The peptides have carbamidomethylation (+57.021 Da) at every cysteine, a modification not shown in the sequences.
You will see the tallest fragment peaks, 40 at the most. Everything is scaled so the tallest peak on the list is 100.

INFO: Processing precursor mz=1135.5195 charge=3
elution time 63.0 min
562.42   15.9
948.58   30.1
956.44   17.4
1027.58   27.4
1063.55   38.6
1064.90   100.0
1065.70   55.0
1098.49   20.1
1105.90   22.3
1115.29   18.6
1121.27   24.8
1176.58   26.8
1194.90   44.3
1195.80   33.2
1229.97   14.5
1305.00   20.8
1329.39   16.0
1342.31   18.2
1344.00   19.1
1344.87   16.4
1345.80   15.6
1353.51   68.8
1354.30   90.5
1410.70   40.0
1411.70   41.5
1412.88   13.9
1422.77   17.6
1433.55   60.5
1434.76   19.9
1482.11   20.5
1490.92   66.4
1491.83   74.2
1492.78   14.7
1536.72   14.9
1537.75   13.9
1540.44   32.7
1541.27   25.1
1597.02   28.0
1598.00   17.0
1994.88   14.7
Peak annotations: none
Ranked matches: not identified

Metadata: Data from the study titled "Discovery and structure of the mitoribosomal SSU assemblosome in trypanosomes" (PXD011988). The sample under study is from Trypanosoma brucei brucei TREU927. Sample details: strain: TREU927; material: affinity-purified mitoribosomal small subunit assembly intermediate. Cleavage enzyme: trypsin. Instrument of acquisition: LTQ Orbitrap Elite. Fragments were measured at unit resolution, so match them within 0.5 m/z.